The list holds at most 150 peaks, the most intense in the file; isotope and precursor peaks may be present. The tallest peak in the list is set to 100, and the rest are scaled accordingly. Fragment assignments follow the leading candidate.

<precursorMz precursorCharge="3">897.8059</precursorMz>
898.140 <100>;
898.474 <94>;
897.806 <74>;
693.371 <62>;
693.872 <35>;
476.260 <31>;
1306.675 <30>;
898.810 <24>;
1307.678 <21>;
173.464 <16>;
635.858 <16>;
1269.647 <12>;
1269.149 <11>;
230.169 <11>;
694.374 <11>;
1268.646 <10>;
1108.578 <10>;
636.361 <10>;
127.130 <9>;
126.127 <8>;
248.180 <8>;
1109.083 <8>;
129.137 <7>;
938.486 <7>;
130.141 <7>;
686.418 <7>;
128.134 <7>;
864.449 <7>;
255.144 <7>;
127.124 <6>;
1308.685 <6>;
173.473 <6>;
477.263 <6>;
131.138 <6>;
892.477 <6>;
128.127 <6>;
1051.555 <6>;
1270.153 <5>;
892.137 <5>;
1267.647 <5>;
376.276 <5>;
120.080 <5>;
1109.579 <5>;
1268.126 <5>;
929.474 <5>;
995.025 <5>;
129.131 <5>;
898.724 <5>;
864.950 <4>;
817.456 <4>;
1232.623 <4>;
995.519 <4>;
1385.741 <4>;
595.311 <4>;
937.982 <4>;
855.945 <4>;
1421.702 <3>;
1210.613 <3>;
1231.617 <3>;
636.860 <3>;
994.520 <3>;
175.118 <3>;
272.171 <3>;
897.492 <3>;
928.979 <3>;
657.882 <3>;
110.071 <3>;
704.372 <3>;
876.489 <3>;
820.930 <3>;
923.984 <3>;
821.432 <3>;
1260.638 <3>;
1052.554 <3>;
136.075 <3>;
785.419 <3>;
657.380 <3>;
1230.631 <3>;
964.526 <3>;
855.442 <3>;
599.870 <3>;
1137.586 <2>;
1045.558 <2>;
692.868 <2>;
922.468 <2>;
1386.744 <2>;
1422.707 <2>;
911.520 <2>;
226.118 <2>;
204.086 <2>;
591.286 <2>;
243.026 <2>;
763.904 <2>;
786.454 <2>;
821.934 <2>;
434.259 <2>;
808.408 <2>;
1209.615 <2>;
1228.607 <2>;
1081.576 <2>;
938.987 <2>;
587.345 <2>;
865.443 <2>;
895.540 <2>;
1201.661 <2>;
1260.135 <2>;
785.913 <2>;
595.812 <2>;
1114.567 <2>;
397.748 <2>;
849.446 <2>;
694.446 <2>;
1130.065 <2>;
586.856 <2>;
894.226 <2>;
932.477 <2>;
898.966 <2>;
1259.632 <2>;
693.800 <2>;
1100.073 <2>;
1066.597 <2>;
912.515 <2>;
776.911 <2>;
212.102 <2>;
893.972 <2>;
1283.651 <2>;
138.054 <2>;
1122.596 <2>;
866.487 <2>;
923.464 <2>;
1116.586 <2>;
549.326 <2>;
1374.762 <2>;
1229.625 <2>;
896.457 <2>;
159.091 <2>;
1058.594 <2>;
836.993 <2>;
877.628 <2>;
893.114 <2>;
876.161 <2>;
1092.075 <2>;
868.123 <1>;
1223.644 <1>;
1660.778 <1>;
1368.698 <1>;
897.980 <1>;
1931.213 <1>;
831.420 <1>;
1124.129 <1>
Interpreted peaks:
* 175.118 = y1 +R
* 272.171 = y2 +P
* 476.260 = y4 +GF
* 591.286 = y5 +D
* 704.372 = y6 +L
* 817.456 = y7 +L
* 964.526 = y8 +F
* 1051.555 = y9 +S
* 1122.596 = y10 +A
* 1209.615 = y11 +S
* 1306.675 = y12 +P
* 1421.702 = y13 +D
* 434.259 = b2 +(+229.16)-GF
* 635.858 = b9(2+)
* 1385.741 = b10 +D
* 693.371 = b10(2+)
* 785.419 = b12(2+) +PS
* 820.930 = b13(2+) +A
* 864.449 = b14(2+) +S
* 937.982 = b15(2+) +F
* 994.520 = b16(2+) +L
* 1108.578 = b18(2+) +LD
* 1210.613 = b20(2+) +GF
* 255.144 = y2-NH3
* 686.418 = b4-NH3
* 911.520 = b6-NH3
* 1368.698 = b10-NH3
* 855.442 = b14-H2O(2+)
* 928.979 = b15-H2O(2+)
* 929.474 = b15-NH3(2+)
* 1100.073 = b18-NH3(2+)
* 892.137 = prec-NH3(3+)
* 897.806 = prec(3+)
* 226.118 = internal PQ
* 120.080 = immonium F
* 230.169 = whole tag
* 126.127 = reporter ion
* 127.124 = reporter ion
* 127.130 = reporter ion
* 128.127 = reporter ion
* 128.134 = reporter ion
* 129.131 = reporter ion
* 129.137 = reporter ion
* 130.141 = reporter ion
* 131.138 = reporter ion
* 477.263 = y4+i
* 636.361 = b9(2+)+i
* 636.860 = b9(2+)+2i
* 693.872 = b10(2+)+i
* 694.374 = b10(2+)+2i
* 821.432 = b13(2+)+i
* 821.934 = b13(2+)+2i
* 855.945 = b14-H2O(2+)+i
* 864.950 = b14(2+)+i
* 892.477 = prec-NH3(3+)+i
* 898.140 = prec(3+)+i
* 898.474 = prec(3+)+2i
* 898.810 = prec(3+)+3i
* 912.515 = b6-NH3+i
* 938.486 = b15(2+)+i
* 938.987 = b15(2+)+2i
* 995.025 = b16(2+)+i
* 995.519 = b16(2+)+2i
* 1052.554 = y9+i
* 1109.083 = b18(2+)+i
* 1109.579 = b18(2+)+2i
* 1307.678 = y12+i
* 1308.685 = y12+2i
* 1386.744 = b10+i
* 1422.707 = y13+i
Possible peptides:
1. (+229.16)-GFLRPQINDDPSASFLLDGFPR, 0.99
Modified residues: a TMT 6/10/11-plex tag on the N-terminus
Error: -2.3 ppm
Matched intensity: 77%
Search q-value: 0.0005

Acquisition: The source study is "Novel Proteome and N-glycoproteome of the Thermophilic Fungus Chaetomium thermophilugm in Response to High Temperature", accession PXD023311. Organism(s): Thermochaetoides thermophila. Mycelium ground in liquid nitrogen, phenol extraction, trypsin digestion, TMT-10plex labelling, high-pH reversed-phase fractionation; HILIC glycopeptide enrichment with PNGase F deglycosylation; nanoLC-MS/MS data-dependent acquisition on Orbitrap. Conditions of this sample: strain: CGMCC 3.17990; material: mycelium; medium: CCM medium; time: 3 days growth; temperature: 30, 50 and 55 °C mixed in one TMT set; fraction: 16. For digestion, trypsin was used. Note that the data were acquired on Q Exactive Plus with HCD fragmentation.